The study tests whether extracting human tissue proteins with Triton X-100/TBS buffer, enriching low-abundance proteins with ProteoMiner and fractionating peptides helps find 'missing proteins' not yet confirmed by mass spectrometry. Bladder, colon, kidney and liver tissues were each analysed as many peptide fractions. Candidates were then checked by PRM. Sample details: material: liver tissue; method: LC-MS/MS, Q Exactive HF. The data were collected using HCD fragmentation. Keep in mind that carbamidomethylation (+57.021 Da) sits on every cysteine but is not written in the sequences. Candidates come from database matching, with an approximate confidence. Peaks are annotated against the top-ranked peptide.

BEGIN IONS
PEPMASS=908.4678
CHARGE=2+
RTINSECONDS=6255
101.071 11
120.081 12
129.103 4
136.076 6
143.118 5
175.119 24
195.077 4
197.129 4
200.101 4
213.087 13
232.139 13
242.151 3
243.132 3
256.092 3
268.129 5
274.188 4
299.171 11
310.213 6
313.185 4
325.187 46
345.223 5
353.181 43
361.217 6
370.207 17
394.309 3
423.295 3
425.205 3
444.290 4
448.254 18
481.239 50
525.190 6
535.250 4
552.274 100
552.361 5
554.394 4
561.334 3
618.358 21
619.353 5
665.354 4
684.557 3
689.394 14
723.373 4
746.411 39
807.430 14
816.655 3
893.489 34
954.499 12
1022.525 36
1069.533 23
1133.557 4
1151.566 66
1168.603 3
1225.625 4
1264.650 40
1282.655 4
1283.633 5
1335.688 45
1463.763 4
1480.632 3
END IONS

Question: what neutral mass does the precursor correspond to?
Taking the proton mass 1.00728 off the m/z and then multiplying by 2 gives 1814.921 Da.

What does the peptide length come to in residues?
It has 18 residues.

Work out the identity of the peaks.
175.119: y1+
274.188: y2+
361.217: y3+
448.254: y4+
561.334: y5+
618.358: y6+
689.394: y7+
746.411: y8+
893.489: y9+
1022.525: y10+
1151.566: y11+
1264.650: y12+
1335.688: y13+
1463.763: y14+
353.181: b4+
481.239: b5+
552.274: b6+
665.354: b7+
1133.557: y11-H2O+
723.373: y14-H2O++
535.250: b6-NH3+
325.187: a4+
200.101: internal-QA
242.151: internal-LQ
243.132: internal-LE
299.171: internal-GLQ
313.185: internal-LQA
370.207: internal-AGLQ
101.071: imm. Q
120.081: imm. F

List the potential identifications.
(-17.03)-QAGLQALEEFGAGLSSVR, 0.99

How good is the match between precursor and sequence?
Expected m/z 908.4654; deviation +2.6 ppm.

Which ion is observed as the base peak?
The ion observed at m/z 552.274 is b6+. It represents the first 6 residues (QAGLQA), charge 1+.

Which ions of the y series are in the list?
y1, y2, y3, y4, y5, y6, y7, y8, y9, y10, y11, y12, y13 and y14.

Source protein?
2-amino-3-ketobutyrate coenzyme A ligase, mitochondrial (GCAT, O75600), residues 86 to 103.